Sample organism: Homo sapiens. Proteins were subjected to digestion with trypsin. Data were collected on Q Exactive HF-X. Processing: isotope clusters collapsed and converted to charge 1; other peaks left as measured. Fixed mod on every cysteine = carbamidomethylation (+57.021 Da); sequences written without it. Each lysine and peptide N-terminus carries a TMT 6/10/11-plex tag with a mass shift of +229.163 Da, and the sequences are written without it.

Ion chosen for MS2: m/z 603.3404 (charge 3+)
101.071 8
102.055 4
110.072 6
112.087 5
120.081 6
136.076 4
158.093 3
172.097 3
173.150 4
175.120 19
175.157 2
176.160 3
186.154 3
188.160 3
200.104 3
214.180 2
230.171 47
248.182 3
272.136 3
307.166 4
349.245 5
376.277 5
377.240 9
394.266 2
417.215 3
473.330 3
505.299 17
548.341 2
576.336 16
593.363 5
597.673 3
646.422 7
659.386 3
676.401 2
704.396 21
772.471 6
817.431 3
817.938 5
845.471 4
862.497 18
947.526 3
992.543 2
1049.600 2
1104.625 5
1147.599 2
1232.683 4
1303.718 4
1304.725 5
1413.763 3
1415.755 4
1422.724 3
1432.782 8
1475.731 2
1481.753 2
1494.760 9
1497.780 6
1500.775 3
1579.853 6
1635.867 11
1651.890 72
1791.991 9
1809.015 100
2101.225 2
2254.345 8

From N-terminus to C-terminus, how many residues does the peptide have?
It has 11 residues.

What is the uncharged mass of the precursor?
1806.999 Da, the result of (m/z minus 1.00728) times 3.

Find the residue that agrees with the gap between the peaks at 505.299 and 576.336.
They sit 71.037 apart, and that matches alanine (A) (residue mass 71.037).

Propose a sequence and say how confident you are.
FQAQLESEKNR (0.99)

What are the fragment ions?
101.071	immonium Q
102.055	immonium E
112.087	immonium R-NH3
120.081	immonium F
158.093	y1-NH3
175.120	y1
230.171	intact tag
272.136	y2-NH3
349.245	a1
377.240	b1
505.299	b2
548.341	a3
576.336	b3
597.673	parent-NH3+++
646.422	y3
676.401	a4
704.396	b4
845.471	y5-NH3
862.497	y5
1104.625	y7
1232.683	y8
1303.718	y9
1304.725	y9 isotope
1413.763	y10-H2O

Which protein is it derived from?
TATA element modulatory factor (TMF1, P82094), residues 845 to 855.